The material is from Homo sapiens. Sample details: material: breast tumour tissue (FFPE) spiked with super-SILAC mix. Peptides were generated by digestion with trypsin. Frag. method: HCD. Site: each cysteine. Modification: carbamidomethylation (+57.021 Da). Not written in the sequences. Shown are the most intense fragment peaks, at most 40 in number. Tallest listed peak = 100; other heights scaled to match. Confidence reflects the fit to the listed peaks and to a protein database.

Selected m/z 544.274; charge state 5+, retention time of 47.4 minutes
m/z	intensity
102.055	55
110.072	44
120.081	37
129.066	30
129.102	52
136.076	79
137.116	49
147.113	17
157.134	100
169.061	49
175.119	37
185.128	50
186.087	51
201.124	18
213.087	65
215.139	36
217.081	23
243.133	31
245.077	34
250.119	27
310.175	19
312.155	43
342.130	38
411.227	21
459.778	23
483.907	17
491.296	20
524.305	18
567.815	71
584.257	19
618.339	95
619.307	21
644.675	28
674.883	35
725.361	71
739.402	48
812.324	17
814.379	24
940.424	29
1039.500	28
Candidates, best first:
#1 AIEDEGGNPDEIEITSEGNKKTSKR, 90%
Mods: none
Formula: C111H185N33O46
Calculated monoisotopic mass: 2716.3151 Da
Matched intensity: 39%
Backbone bonds with an ion: 9 of 24
From protein: Scaffold attachment factor B1 (SAFB, Q15424)
Residues: 64-88
Species: Homo sapiens
Neutral mass: 2716.334 Da
Assigned peaks:
a2: 157.134
y11++: 618.339
y10++: 567.815
Imm-E: 102.055
b2: 185.128
y13++: 739.402
internal PDE: 342.130
y1: 175.119
y12++: 674.883
y17+++: 644.675
y8++: 459.778
y4: 491.296
internal PDEIE: 584.257